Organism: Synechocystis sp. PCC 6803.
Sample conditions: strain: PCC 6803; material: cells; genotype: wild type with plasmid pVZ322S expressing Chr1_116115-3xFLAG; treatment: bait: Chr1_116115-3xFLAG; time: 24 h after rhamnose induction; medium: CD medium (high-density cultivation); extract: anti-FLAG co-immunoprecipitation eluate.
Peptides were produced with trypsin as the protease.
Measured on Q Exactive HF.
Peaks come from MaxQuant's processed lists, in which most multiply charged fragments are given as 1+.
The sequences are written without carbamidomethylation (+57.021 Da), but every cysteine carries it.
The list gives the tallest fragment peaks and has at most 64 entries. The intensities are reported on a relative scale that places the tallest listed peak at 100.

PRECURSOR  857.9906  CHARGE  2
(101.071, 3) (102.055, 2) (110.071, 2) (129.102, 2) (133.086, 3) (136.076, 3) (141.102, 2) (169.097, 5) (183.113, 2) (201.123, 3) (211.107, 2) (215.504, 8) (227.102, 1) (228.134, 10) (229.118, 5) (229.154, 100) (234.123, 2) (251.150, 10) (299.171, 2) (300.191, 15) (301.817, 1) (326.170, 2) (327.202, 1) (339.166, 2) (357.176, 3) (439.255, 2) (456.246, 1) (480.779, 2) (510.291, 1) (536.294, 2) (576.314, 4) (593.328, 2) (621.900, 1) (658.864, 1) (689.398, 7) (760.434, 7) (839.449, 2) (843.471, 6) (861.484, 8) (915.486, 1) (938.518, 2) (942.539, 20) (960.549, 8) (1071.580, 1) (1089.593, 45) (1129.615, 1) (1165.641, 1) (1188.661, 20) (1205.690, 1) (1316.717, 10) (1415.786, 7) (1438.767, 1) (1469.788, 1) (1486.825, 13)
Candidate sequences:
- LHPEVIATVEVQVAPL (very strong, 99%)
Modified residues: none
Calculated monoisotopic mass: 1713.9665 Da
Matched intensity: 92%
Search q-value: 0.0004
Protein match: Large ribosomal subunit protein bL9 (rplI, P42352)
Residues the ladder does not order: L1-H2, P3-V5, P15-L16
Explained peaks: [(101.071, "Q immonium"), (102.055, "E immonium"), (110.071, "H immonium"), (141.102, "int(AP-CO)"), (169.097, "int(AP)"), (183.113, "int(TV-H2O)"), (201.123, "int(TV)"), (211.107, "int(EV-H2O)"), (227.102, "int(PE)"), (228.134, "int(VQ)"), (229.118, "int(EV)"), (229.154, "y(2)"), (251.150, "b(2)"), (299.171, "int(QVA)"), (300.191, "y(3)"), (326.170, "int(PEV)"), (327.202, "int(VQV)"), (339.166, "int(EVQ-H2O)"), (357.176, "int(EVQ)"), (439.255, "int(PEVI)"), (456.246, "int(VEVQ)"), (480.779, "b(9)++"), (510.291, "y(5)-NH3"), (536.294, "b(10)-H2O++"), (576.314, "b(5)"), (658.864, "b(12)++"), (689.398, "b(6)"), (760.434, "b(7)"), (843.471, "b(8)-H2O"), (861.484, "b(8)"), (938.518, "y(9)-NH3"), (942.539, "b(9)-H2O"), (960.549, "b(9)"), (1071.580, "b(10)-H2O"), (1089.593, "b(10)"), (1188.661, "b(11)"), (1316.717, "b(12)"), (1415.786, "b(13)"), (1469.788, "b(14)-NH3"), (1486.825, "b(14)")]